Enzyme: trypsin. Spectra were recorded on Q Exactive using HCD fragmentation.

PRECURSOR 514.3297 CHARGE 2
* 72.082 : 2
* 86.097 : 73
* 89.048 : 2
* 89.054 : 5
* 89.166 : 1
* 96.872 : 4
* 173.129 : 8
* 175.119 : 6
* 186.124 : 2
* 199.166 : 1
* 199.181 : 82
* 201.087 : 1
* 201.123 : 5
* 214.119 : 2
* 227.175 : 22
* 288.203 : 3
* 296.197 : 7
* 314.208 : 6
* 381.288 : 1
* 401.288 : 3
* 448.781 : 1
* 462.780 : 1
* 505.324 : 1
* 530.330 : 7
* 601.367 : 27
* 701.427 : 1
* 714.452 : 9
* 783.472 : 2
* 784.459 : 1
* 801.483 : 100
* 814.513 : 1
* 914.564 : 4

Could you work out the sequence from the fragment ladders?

Neutral precursor mass: 1026.645 Da, from m/z 514.3297 at charge 2+.

We read the y series from the C-terminus, starting from water plus a proton (19.018):
y1 175.119: +156.101 = R
y2 288.203: +113.084 = L/I
y3 401.288: +113.085 = L/I
y4 530.330: +129.042 = E
y5 601.367: +71.037 = A
y6 714.452: +113.085 = L/I
y7 801.483: +87.031 = S
y8 914.564: +113.081 = L/I
From the last y ion up to MH+: 113.09 = L/I

b ions, from the N-terminus, starting at a proton (1.007):
b2 227.175: +226.168 = tentatively L/I + L/I
b3 314.208: +87.033 = S

The matching sequence is LISIAELIR, which has a calculated mass of 1026.644 Da. These steps cannot tell L from I.

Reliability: almost certain, 99%
Annotation: 86.097: imm(L/I), 173.129: internal-IS-CO, 175.119: y1+, 199.181: a2+, 201.087: internal-AE, 201.123: internal-IS, 227.175: b2+, 288.203: y2+, 296.197: b3-H2O+, 314.208: b3+, 401.288: y3+, 448.781: y8-H2O++, 505.324: prec-H2O++, 530.330: y4+, 601.367: y5+, 714.452: y6+, 783.472: y7-H2O+, 784.459: y7-NH3+, 801.483: y7+, 914.564: y8+